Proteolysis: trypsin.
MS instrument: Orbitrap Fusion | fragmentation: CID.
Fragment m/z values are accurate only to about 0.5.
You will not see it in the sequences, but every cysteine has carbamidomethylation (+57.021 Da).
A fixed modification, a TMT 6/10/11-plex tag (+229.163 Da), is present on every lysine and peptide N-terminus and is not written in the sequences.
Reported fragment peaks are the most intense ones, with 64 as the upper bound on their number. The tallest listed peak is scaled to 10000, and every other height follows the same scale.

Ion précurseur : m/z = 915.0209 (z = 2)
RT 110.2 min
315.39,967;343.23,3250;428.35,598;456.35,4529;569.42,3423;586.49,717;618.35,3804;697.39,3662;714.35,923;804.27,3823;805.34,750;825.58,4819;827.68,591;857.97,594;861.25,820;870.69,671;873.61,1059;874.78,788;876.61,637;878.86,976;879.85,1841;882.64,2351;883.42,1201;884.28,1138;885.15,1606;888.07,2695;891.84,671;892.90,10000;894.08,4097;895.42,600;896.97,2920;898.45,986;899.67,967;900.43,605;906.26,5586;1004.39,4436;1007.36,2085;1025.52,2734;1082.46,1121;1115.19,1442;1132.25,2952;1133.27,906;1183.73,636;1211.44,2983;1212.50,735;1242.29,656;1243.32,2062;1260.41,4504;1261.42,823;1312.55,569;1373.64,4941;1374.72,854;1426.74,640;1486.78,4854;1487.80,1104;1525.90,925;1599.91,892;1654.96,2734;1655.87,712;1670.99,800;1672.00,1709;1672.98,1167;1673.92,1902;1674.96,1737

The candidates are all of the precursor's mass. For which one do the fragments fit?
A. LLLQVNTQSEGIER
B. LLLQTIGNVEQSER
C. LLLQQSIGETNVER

Choice C (LLLQQSIGETNVER). b and y ions matched to peaks: 10 for A, 12 for B and 19 for C.

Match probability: 99%
Fragment ions:
ion	m/z
a1	315.39
b1	343.23
a2	428.35
b2	456.35
b3	569.42
y5	618.35
b4	697.39
y7	804.27
y7 isotope	805.34
b5	825.58
b6-17	895.42
precursor-18^2+	906.26
y9	1004.39
b7	1025.52
b8	1082.46
a9	1183.73
b9	1211.44
b9 isotope	1212.50
y11	1260.41
y11 isotope	1261.42
b10	1312.55
y12	1373.64
y12 isotope	1374.72
b11	1426.74
y13	1486.78
y13 isotope	1487.80
b12	1525.90
b13	1654.96
b13 isotope	1655.87